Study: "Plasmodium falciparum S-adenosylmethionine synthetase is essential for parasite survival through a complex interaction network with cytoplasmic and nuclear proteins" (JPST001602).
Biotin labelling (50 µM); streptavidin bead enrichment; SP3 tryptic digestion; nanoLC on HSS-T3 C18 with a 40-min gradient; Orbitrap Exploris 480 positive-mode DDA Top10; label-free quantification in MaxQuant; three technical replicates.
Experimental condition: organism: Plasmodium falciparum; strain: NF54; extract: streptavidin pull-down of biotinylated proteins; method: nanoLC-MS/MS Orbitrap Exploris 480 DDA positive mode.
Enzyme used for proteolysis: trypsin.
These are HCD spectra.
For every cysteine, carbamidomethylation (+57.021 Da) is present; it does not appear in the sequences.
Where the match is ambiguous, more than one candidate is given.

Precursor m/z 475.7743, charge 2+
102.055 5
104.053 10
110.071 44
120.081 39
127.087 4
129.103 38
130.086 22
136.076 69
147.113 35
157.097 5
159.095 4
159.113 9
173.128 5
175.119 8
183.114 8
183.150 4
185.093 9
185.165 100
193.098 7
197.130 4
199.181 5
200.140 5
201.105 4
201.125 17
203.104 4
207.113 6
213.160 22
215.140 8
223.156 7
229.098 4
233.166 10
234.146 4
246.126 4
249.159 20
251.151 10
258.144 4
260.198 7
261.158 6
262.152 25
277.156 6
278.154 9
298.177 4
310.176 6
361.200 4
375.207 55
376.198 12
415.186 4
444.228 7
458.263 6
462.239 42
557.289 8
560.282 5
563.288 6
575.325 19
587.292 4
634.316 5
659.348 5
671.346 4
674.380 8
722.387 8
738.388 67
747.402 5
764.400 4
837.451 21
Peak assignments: 147.113 = y1, 278.154 = y2, 375.207 = y3, 462.239 = y4, 575.325 = y5, 738.388 = y6, 837.451 = y7, 213.160 = b2, 129.103 = y1-H2O, 130.086 = y1-NH3, 444.228 = y4-H2O, 185.165 = a2, 157.097 = SP-CO internal, 173.128 = IS-CO internal, 183.114 = IS-H2O internal, 185.093 = SP internal, 201.125 = IS internal, 249.159 = YI-CO internal, 277.156 = YI internal, 298.177 = ISP internal, 104.053 = immonium M, 136.076 = immonium Y
Suggested sequence: IVYISPMK [very strong, 99%]
Mods: none
Theoretical neutral mass: 949.5307 Da
Explained intensity: 64%
Bond coverage: 7 of 7
Measured neutral mass: 949.534 Da